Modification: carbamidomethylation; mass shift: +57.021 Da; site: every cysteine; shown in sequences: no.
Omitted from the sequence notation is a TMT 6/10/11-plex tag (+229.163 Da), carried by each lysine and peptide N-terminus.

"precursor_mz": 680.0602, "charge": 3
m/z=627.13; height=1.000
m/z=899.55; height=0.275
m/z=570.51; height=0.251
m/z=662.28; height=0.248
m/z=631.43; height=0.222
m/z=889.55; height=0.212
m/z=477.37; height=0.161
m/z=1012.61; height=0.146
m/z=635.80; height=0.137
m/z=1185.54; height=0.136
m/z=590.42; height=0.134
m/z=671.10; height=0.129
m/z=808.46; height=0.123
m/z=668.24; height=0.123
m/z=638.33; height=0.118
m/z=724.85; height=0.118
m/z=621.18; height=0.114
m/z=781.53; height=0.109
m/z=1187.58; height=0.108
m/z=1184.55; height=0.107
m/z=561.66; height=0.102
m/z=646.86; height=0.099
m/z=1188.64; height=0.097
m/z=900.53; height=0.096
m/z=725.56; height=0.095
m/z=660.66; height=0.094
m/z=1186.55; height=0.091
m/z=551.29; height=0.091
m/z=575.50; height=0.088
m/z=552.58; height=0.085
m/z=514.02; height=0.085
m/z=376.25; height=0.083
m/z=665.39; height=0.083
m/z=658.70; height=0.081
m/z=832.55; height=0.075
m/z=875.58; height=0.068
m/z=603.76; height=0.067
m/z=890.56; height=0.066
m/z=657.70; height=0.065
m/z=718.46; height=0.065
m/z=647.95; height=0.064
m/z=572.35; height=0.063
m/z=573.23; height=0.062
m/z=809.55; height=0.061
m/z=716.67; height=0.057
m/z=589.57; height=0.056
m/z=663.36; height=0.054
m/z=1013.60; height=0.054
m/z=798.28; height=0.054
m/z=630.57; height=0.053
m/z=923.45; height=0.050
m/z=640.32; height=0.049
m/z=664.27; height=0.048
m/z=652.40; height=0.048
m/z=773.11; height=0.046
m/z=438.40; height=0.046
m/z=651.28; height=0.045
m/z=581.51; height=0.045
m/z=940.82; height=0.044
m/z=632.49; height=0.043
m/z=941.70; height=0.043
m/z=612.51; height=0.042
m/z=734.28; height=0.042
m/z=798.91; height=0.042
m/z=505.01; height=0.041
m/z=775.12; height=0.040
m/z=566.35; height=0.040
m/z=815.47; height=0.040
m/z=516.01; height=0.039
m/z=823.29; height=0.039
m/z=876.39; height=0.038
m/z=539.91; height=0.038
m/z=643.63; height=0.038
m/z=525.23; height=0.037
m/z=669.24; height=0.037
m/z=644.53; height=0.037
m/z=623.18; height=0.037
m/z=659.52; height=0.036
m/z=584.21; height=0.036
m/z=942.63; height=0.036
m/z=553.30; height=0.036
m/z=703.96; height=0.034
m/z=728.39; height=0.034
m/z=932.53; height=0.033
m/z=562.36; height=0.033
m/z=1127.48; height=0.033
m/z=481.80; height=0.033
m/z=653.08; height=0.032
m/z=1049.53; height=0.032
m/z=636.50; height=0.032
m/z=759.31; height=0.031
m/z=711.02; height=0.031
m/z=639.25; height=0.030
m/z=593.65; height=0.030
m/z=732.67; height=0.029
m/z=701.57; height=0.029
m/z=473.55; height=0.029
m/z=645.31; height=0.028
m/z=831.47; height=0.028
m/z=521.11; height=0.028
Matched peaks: 376.25 = y1 +K, 477.37 = y2 +T, 590.42 = y3 +I, 718.46 = y4 +Q, 832.55 = y5 +N, 889.55 = y6 +G, 514.02 = y7(2+) +H, 570.51 = y8(2+) +L, 572.35 = b3 +NLD, 899.55 = b6 +VLD, 1012.61 = b7 +L, 575.50 = b8(2+) +H, 781.53 = b12(2+), 724.85 = b11(2+) or y11-H2O(2+), 890.56 = y6 13C, 900.53 = b6 13C, 1013.60 = b7 13C
ID: NLDVLDLHGNQITK, 0.99
PTMs: only the fixed ones
Chemical formula: C84[13C]8H154N22[15N]2O27
Calculated mass: 2037.1624 Da
Mass error: -1.8 ppm
Explained intensity: 26%
Backbone bonds with an ion: 9 of 13
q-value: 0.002
Protein: Leucine-rich repeat-containing protein 49 (Lrrc49, Q91YK0)
Location: 179-192
Stretches of unproven order: N1-D3, V4-D6

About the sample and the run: Taxon: Mus musculus. The study tests whether alternative complement pathway factor B (Cfb) is needed for sub-RPE deposit formation in Efemp1 R345W knock-in mice, a model with features of age-related macular degeneration. Eye proteomes from aged mice of different genotypes were compared by TMT11 multiplexed quantitative proteomics. All runs are fractions of one pooled labelled sample. Cleaved with trypsin. Precursors were fragmented using CID; instrument: Orbitrap Fusion Lumos. Fragments were measured at unit resolution, so match them within 0.5 m/z.